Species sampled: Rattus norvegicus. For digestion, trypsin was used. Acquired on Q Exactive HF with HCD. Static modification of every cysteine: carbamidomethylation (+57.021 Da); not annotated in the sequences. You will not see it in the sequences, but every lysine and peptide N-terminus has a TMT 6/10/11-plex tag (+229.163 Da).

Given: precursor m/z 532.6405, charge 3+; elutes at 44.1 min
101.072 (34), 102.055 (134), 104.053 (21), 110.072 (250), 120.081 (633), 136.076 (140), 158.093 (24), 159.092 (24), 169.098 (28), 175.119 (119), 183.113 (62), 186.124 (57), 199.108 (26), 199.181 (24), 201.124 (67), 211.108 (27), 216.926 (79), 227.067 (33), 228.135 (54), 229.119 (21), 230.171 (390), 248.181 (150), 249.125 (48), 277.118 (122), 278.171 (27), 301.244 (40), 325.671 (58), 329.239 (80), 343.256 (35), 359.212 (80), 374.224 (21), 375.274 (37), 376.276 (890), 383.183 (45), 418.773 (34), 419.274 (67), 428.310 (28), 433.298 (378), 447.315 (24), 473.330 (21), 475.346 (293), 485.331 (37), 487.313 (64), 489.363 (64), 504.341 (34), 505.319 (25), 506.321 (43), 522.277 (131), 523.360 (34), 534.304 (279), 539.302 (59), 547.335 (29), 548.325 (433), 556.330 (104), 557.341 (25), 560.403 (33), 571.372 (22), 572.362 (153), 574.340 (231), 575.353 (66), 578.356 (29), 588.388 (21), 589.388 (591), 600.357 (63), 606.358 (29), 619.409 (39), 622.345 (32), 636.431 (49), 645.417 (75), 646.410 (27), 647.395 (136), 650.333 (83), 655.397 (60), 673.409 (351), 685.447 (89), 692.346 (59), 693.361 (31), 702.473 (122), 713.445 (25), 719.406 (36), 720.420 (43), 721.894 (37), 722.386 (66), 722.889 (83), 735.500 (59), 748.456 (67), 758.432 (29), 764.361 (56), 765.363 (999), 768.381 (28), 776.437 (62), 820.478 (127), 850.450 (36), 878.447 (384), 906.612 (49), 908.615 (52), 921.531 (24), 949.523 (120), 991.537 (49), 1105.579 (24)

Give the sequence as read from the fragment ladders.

The precursor appears at m/z 532.6405 with charge 3+; its neutral mass is 1594.900 Da.

y ladder (C-terminus first), start = water + proton (19.018):
y1 376.276: +357.258 = K(+229.16)
y2 433.298: +57.022 = G
y3 548.325: +115.027 = D
y4 647.395: +99.070 = V
y5 776.437: +129.042 = E
MH+ exceeds the last y ion by 819.47, corresponding to a stretch that the mass alone does not identify

b series from the N-terminal end, starting value H+ (1.007):
b2 374.224: +373.217 = a gap (could be G + S, after taking off the terminal +229.16, in either order)
b3 487.313: +113.089 = L/I
b4 574.340: +87.027 = S
b5 673.409: +99.069 = V
b6 820.478: +147.069 = F
b7 949.523: +129.045 = E

These steps get as far as [373.217 Da]LSVFEVDGK, leaving the gaps open. I and L are not distinguished.

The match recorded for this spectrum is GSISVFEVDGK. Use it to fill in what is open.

(tmt)-GS weighs 373.216, for the gap of 373.217.
Its calculated mass is 1594.897 Da, and the precursor gives 1594.900.

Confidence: confident
Fragment matches: 376.28: y1 | 120.08: imm(F) | 548.33: y3 | 230.17: whole tag | 433.30: y2 | 673.41: b5 | 574.34: b4 | 647.40: y4 | 102.06: imm(E) | 820.48: b6 | 949.52: b7 | 556.33: b4-18 | 645.42: a5 | 487.31: b3 | 776.44: y5 | 655.40: b5-18 | 758.43: y5-18 | 921.53: a7 | 374.22: b2